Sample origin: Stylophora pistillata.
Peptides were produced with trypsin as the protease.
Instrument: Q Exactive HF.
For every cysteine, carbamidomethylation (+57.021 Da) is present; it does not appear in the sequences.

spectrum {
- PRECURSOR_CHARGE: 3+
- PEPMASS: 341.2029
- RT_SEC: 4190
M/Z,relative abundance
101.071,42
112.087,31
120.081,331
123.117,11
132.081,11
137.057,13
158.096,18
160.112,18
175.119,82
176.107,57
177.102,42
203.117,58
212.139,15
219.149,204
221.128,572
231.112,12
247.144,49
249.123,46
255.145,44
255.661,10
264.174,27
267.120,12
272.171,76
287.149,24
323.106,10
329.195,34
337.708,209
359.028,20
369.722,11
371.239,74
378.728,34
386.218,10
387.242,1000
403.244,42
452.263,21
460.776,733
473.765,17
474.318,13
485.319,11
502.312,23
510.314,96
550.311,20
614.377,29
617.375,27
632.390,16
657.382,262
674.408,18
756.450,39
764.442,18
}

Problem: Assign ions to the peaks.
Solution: y1 at 175.119; y2 at 272.171; y3 at 371.239; y4(2+) at 264.174; y5 at 674.408; y5(2+) at 337.708; y6(2+) at 387.242; y7(2+) at 460.776; b2 at 249.123; y2-NH3 at 255.145; y4-NH3 at 510.314; y4-NH3(2+) at 255.661; y5-NH3 at 657.382; y5-NH3(2+) at 329.195; y6-NH3 at 756.450; y6-NH3(2+) at 378.728; y7-NH3(2+) at 452.263; b2-H2O at 231.112; a2 at 221.128; int FV-CO at 219.149; int FV at 247.144; int VFR at 403.244; int VFRV at 502.312; int FVFR at 550.311; imm. R-NH3 at 112.087; imm. F at 120.081

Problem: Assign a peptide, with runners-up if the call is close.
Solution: TFVFRVPR
Probability: 0.99

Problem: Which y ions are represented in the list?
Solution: y1, y2, y3, y4, y5, y6 and y7.